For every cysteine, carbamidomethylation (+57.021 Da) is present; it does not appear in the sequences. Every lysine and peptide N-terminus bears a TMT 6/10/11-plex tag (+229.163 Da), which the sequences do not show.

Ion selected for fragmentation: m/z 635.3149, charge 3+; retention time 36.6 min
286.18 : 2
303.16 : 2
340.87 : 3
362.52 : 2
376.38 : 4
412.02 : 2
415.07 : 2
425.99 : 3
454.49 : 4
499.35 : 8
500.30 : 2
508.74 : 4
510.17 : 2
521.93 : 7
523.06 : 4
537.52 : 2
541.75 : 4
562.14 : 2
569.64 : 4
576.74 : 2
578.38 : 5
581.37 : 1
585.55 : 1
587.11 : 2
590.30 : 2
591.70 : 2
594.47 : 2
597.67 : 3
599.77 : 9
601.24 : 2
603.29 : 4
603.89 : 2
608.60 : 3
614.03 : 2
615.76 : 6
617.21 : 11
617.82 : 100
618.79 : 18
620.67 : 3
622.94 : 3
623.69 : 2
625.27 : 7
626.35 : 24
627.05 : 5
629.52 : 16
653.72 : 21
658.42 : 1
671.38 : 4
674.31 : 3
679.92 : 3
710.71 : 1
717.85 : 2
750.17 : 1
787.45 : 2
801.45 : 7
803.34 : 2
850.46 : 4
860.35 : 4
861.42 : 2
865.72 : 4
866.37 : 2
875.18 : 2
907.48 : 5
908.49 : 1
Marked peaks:
674.31	y6
860.35	y8 +GE
499.35	y9++ +H
850.46	b7
907.48	b8 +G
454.49	b8++
615.76	b11++ +HGE
679.92	b12++ +Q
629.52	precursor-H2O+++
861.42	y8 isotope
908.49	b8 isotope
First choice: GQAHGAVGHGEQGGEQR (99%)
Modifications: only the fixed ones; Formula: C74[13C]4H123N28[15N]O27; Calculated monoisotopic mass: 1902.9248 Da; Error: -1.0 ppm; From protein: N-terminal amino-acid N(alpha)-acetyltransferase NatA (Naa10, A0A8I6A9B2); Protein positions: 211-227; Stretches of unproven order: G1-V7, G10-E11, G13-R17

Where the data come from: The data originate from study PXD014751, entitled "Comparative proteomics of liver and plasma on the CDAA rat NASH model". This sample is of Rattus norvegicus origin. Digestion was done with trypsin. Mass spectrometer: Orbitrap Fusion Lumos. Fragmentation method: CID. Expect fragment mass errors of up to 0.5 m/z.